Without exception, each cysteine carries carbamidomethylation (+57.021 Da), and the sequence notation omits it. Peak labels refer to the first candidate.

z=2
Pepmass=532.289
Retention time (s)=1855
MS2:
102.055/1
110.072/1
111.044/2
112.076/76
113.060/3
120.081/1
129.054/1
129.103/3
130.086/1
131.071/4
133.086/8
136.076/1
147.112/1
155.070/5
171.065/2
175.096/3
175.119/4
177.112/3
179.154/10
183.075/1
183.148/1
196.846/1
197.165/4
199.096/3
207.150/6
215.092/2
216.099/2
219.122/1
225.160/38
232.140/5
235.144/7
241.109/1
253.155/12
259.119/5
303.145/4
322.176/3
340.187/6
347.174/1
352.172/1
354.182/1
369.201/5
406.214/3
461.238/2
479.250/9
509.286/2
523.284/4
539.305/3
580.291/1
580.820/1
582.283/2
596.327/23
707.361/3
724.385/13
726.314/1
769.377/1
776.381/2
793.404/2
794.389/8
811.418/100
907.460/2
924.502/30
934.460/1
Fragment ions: 110.072 imm H | 112.076 a1 | 175.119 y1 | 216.099 int. SQ | 225.160 a2 | 232.140 y2 | 235.144 b2-H2O | 253.155 b2 | 322.176 b3-H2O | 340.187 b3 | 352.172 y3-NH3 | 354.182 y7-NH3^2 | 369.201 y3 | 406.214 y8^2 | 523.284 prec-H2O^2 | 539.305 y5 | 582.283 b6 | 596.327 y6 | 707.361 y7-NH3 | 724.385 y7 | 793.404 y8-H2O | 794.389 y8-NH3 | 811.418 y8 | 924.502 y9
Best hit: [Acetyl]-PISQGGIHGR
P(correct): 90%
Molecular formula: C45H74N16O14; Calculated monoisotopic mass: 1062.5570 Da; Intensity explained: 77%

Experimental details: Sample origin: Homo sapiens. Peptides were generated by digestion with trypsin. Fragmentation by HCD.